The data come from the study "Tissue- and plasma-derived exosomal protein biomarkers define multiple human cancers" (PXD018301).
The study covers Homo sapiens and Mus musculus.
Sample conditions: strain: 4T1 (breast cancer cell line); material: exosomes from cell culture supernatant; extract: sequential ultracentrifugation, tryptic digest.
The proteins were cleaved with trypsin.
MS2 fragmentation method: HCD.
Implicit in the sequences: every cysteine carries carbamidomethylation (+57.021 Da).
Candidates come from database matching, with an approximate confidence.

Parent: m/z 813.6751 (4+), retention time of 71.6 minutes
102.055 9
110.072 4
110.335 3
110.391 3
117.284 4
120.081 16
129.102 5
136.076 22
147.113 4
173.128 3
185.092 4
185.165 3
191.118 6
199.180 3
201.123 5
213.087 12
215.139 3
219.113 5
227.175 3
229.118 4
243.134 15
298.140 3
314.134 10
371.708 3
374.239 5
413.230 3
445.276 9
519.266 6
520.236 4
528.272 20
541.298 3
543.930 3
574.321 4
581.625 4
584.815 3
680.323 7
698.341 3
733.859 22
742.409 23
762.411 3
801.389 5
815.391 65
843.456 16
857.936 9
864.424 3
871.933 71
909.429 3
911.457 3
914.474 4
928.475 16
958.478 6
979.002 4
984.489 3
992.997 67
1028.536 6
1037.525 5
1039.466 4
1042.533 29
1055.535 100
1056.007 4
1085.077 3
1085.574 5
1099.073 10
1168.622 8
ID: DRHRDFPDVLSGAYIIEVIPDTPAEAGGLK - fair; DRHRDFPDVISGAYIIEVIPDTPAEAGGLK - speculative
The sequence fits with Ile and with Leu.
Labelled peaks under the best match: imm. E 102.055, imm. H 110.072, imm. F 120.081, y1-H2O 129.102, imm. Y 136.076, y1 147.113, int(LS-CO) 173.128, int(PD-CO) 185.092, int(II-CO) 199.180, int(LS) 201.123, int(PD) 213.087, int(IE-CO) 215.139, int(II) 227.175, int(EV) 229.118, int(IE) 243.134, int(PAE) 298.140, int(PDT) 314.134, y8^2 371.708, y4 374.239, y9-H2O^2 413.230, y5 445.276, y11-H2O^2 519.266, b8^2 520.236, y11^2 528.272, b14^3 543.930, y6 574.321, b15^3 581.625, y12^2 584.815, b5 680.323, b12^2 698.341, b13^2 733.859, y8 742.409, b14^2 815.391, y9 843.456, b15^2 871.933, b16^2 928.475, y10 958.478, b17-NH3^2 984.489, b17^2 992.997, y11-H2O 1037.525, b8 1039.466, b18^2 1042.533, y11 1055.535, b19^2 1099.073, y12 1168.622